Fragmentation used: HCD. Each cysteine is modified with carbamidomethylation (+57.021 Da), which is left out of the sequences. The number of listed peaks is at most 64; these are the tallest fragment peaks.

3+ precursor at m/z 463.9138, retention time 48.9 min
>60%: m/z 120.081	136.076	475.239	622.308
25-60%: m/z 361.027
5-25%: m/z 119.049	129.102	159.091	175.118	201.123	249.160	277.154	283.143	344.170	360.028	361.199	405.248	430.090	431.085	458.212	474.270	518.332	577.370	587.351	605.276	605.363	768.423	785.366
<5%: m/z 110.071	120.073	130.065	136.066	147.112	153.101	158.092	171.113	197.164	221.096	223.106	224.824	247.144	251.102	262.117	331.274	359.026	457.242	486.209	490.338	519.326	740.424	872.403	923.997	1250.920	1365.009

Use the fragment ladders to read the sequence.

With a charge of 3+, the precursor at m/z 463.9138 amounts to 1388.720 Da as a neutral molecule.

y ladder, read from the C-terminal end, beginning with water plus a proton (19.018):
y1 175.118: +156.100 = R
y2 361.199: +186.081 = W
y3 475.239: +114.040 = N
y4 622.308: +147.069 = F
y5 785.366: +163.058 = Y
y6 872.403: +87.037 = S
Subtract the last y ion from the whole peptide (MH+): 517.32 = residues not identified by this step

b-ion ladder, read starting at the N-terminus, from a single proton (1.007):
b? 405.248: +404.241 = residues not identified by this step
b? 518.332: +113.084 = L/I
b? 605.363: +87.031 = S
b? 768.423: +163.060 = Y

Together the steps give <gap 404.241>LSYFNWR, with each open stretch written as its mass. Any L could be I.

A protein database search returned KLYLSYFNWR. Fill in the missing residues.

404.241 Da is KLY, whose residues add up to 404.242.
The whole peptide comes to 1388.724 Da, against 1388.720 measured.

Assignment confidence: 99%
Interpreted peaks:
* 120.081 = F immonium
* 136.076 = Y immonium
* 622.308 = y4
* 475.239 = y3
* 361.199 = y2
* 785.366 = y5
* 605.363 = b5
* 175.118 = y1
* 458.212 = y3-NH3
* 587.351 = b5-H2O
* 768.423 = b6
* 201.123 = int(LS)
* 405.248 = b3
* 518.332 = b4
* 249.160 = int(LY-CO)
* 344.170 = y2-NH3
* 605.276 = y4-NH3
* 277.154 = int(LY)
* 159.091 = W immonium
* 577.370 = a5
* 872.403 = y6
* 158.092 = y1-NH3
* 223.106 = int(SY-CO)
* 490.338 = a4
* 262.117 = int(FN)
* 251.102 = int(SY)